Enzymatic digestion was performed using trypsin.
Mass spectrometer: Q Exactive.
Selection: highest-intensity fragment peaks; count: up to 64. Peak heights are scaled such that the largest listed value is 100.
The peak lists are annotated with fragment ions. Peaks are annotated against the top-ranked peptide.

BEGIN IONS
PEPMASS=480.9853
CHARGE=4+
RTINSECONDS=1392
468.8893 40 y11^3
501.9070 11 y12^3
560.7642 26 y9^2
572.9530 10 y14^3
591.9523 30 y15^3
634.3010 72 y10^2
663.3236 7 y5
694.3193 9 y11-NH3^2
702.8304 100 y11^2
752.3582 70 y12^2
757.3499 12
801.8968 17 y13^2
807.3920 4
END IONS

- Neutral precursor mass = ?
  (m/z − 1.00728) × 4 = 1919.912 Da.

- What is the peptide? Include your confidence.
  FGNVVHFGERDC(+57.02)SIQR (prob. 99%)

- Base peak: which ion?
  m/z 702.8304: y11^2, the last 11 residues (HFGERDCSIQR), charge 2+.

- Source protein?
  Biotin carboxylase, chloroplastic (CAC2, O04983), residues 290 to 305 (not unique: other genes encoding it, 4).